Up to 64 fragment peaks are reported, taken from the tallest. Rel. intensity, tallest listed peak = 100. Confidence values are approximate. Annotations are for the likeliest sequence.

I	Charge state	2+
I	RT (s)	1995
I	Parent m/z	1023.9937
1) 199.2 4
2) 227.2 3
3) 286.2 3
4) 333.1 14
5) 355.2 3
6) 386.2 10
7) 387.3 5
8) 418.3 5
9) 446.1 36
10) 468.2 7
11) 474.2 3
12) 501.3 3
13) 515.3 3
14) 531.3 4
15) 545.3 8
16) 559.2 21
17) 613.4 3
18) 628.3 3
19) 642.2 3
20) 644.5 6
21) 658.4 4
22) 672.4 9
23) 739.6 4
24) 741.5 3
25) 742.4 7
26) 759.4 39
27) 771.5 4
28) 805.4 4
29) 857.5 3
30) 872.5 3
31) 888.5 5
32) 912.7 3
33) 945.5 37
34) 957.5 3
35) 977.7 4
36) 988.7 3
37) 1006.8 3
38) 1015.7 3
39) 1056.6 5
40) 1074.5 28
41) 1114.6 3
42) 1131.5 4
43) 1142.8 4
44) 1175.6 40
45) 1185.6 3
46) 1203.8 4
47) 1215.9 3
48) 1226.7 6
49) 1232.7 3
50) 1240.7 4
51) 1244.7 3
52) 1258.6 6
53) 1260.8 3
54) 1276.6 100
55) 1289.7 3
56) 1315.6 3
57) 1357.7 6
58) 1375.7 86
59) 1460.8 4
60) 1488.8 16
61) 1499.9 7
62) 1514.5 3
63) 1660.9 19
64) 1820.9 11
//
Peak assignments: 1276.6 [y12], 1375.7 [y13], 1175.6 [y11], 759.4 [y7], 945.5 [y9], 1074.5 [y10], 559.2 [b4], 1660.9 [y15], 1488.8 [y14], 1820.9 [y16], 386.2 [y4], 672.4 [b5], 742.4 [y7-NH3], 1258.6 [y12-H2O], 1056.6 [y10-H2O], 888.5 [y8], 199.2 [a2], 771.5 [b6], 531.3 [a4], 1131.5 [a10], 227.2 [b2], 872.5 [b7], 515.3 [y5], 741.5 [y7-H2O]
Proposed sequence: IIC[Carbamidomethyl]D[Carbamidomethyl]IVTTEGEPFEGGPR
How sure: fairly confident, 90%
Chemical formula: C88H139N23O31S
Calculated mass: 2045.9728 Da
Precursor error: +0.0 ppm
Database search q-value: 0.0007
Order taken from the database: P12-F13, G15-R18

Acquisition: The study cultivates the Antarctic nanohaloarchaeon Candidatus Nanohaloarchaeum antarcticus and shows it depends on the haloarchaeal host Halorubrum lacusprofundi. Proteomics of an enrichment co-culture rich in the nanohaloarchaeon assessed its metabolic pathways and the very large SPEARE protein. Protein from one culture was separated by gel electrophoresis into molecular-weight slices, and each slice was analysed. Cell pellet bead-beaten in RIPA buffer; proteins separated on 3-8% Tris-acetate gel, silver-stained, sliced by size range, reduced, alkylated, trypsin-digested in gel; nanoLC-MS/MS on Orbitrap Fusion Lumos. Conditions of this sample: run type: fraction series; organism: Candidatus Nanohaloarchaeum antarcticus with Halorubrum lacusprofundi (enrichment co-culture); material: cells (whole cell protein extract); extract: SDS-PAGE gel slice, in-gel trypsin digest; fraction: gel slice 52-95 kDa. Proteolytic enzyme: trypsin. Note that the instrument was Orbitrap Fusion Lumos. Expect fragment mass errors of up to 0.5 m/z.